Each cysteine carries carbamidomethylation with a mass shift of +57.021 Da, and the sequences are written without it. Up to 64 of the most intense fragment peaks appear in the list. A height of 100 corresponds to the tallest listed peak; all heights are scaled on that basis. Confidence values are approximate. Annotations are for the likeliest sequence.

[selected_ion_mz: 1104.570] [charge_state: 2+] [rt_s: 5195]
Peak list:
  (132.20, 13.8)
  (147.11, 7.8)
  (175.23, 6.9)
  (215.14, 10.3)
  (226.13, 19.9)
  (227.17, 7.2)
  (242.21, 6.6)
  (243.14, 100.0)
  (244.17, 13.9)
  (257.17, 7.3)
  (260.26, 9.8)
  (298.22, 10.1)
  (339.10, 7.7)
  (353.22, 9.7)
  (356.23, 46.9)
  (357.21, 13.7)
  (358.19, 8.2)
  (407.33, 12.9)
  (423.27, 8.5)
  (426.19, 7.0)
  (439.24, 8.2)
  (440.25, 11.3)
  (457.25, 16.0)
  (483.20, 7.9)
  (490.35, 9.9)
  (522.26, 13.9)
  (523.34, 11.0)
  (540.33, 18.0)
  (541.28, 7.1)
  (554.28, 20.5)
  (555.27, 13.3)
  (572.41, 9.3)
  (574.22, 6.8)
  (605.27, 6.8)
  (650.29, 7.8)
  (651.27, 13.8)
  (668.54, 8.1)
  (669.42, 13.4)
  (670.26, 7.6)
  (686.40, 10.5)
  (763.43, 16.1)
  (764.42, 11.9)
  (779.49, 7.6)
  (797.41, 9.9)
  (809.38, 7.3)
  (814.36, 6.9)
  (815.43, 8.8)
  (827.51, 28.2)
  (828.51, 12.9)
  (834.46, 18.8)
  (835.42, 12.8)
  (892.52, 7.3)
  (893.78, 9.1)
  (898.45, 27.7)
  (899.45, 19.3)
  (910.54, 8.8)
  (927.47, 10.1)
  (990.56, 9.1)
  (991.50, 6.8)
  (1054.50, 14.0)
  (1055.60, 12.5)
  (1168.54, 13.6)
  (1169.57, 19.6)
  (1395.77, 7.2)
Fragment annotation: 147.11 -> y_1, 215.14 -> a_2, 226.13 -> b_2-NH3, 242.21 -> y_2-H2O, 243.14 -> b_2, 260.26 -> y_2, 339.10 -> b_3-NH3, 356.23 -> b_3, 357.21 -> b_3 13C, 407.33 -> y_3, 439.24 -> b_4-H2O, 440.25 -> b_4-NH3, 457.25 -> b_4, 540.33 -> b_5-H2O, 554.28 -> y_4, 651.27 -> y_5-H2O, 669.42 -> y_5 or b_6-NH3, 686.40 -> b_6, 797.41 -> b_7-NH3, 809.38 -> y_7-H2O, 814.36 -> b_7, 827.51 -> y_7, 828.51 -> y_7 13C, 898.45 -> y_8, 899.45 -> y_8 13C, 910.54 -> b_8-NH3, 927.47 -> b_8, 1054.50 -> y_10, 1168.54 -> y_11
First choice: NQLTTQQLINGVAGTDFM[+15.9949]LK, probability 99%
Mods: oxidation on M18
Calculated monoisotopic mass: 2207.1256 Da
Bond coverage: 14 of 19
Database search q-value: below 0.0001
Observed mass: 2207.125 Da
Order not fixed by the main ion series: N1-Q2, T5-Q6, G11-V12, G14-D16

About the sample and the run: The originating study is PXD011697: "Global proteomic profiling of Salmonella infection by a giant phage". Sample details: organism: Salmonella enterica serovar Typhimurium; material: cells; medium: M9CA medium with glucose. Proteins were proteolysed with trypsin. Measured on Orbitrap Fusion Lumos. Fragment masses are of low resolution, good to about 0.5 m/z.